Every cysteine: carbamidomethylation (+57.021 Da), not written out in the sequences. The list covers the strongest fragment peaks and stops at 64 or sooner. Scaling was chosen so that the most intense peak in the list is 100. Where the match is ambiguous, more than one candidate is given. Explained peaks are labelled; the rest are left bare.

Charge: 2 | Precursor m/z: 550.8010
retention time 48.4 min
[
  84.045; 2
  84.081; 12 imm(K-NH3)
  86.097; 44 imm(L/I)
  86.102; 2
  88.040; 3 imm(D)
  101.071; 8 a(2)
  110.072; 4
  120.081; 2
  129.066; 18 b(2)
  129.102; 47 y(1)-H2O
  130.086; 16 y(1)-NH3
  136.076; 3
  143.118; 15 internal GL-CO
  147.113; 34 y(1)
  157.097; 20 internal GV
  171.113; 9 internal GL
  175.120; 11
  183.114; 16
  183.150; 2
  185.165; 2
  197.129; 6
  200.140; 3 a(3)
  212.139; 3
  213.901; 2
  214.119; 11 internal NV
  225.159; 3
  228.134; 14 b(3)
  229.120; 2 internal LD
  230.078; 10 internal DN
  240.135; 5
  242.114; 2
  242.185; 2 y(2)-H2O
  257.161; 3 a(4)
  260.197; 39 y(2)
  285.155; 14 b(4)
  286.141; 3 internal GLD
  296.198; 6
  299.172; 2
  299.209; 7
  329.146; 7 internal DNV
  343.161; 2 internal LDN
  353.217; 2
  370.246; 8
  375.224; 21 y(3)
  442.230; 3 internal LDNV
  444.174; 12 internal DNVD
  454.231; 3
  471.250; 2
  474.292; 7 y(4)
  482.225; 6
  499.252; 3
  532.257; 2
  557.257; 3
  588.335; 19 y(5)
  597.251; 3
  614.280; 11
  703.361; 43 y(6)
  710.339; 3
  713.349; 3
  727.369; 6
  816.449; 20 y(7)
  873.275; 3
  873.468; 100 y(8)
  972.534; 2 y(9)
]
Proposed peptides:
  AGVGLDNVDIK (confident, 99%)
Calculated mass: 1099.5873 Da
Backbone bonds with an ion: 9 of 10
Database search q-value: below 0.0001
Neutral mass: 1099.587 Da
Order not fixed by the main ion series: A1-G2

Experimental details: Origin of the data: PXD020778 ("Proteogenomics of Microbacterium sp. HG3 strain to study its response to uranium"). The sample derives from Microbacterium sp. The sample: strain: HG3. Cleavage enzyme: trypsin. Analysis was carried out on Q Exactive HF.